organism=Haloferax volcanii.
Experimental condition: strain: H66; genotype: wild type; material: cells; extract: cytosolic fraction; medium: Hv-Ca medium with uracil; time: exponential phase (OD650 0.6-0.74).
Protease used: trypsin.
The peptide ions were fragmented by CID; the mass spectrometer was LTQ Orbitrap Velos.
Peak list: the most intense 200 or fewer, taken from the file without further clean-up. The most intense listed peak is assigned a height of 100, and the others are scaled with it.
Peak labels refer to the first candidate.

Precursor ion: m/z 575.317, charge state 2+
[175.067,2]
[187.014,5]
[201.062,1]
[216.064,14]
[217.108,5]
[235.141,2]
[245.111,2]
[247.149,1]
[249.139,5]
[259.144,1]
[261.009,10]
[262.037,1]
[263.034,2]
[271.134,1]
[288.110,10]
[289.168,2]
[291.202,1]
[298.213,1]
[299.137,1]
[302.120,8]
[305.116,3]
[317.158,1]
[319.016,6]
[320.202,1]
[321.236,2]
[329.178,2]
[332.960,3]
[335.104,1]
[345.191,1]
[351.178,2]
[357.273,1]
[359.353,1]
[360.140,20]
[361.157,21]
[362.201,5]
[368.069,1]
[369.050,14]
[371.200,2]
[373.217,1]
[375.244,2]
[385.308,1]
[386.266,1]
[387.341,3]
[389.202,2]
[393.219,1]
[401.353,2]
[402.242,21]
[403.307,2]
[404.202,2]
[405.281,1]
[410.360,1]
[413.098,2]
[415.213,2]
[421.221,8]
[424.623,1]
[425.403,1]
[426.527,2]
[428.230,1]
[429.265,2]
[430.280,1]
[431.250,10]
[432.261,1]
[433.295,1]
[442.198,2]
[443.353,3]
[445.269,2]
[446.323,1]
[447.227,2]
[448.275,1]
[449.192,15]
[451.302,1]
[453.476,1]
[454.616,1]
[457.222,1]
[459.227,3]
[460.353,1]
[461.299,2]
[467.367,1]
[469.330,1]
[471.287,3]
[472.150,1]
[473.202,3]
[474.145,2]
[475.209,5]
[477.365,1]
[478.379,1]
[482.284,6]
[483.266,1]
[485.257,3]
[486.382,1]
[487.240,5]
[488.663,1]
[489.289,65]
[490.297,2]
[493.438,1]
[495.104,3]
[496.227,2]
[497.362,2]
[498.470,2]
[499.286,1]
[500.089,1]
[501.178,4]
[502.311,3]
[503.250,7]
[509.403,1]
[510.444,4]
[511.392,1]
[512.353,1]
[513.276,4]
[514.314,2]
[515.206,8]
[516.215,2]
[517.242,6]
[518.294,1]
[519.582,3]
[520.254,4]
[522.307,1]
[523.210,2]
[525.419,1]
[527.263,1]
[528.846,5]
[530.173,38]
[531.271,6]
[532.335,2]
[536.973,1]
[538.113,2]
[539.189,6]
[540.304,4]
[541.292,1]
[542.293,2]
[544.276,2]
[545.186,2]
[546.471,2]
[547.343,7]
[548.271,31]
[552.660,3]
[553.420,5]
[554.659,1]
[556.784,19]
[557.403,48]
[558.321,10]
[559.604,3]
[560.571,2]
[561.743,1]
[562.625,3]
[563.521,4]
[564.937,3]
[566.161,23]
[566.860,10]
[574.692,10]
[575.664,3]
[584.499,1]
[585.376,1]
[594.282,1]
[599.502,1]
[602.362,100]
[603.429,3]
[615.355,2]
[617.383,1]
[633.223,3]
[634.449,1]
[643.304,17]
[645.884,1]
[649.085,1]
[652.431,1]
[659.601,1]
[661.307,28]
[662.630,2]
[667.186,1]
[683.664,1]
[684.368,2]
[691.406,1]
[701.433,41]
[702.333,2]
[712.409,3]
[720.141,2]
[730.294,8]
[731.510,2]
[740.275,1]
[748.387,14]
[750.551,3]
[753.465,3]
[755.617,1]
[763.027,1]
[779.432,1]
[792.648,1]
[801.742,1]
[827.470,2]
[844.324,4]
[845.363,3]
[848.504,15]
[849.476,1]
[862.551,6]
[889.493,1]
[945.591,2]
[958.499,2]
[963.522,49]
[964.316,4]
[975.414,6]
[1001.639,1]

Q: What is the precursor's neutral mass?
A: Take the m/z, subtract 1.00728, multiply what remains by 2, and you get 1148.619 Da.

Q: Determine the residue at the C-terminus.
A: The residue is arginine (R).

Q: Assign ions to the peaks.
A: y3 +NLR 402.242 | y4 +S 489.289 | y5 +L 602.362 | y6 +V 701.433 | y7 +F 848.504 | y8 +D 963.522 | y8^2+ 482.284 | b4 449.192 | b5 +V 548.271 | b7 +LS 748.387 | b9-NH3 958.499 | y4 iso1 490.297

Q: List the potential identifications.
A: SVDFVLSNLR
Match probability: 99%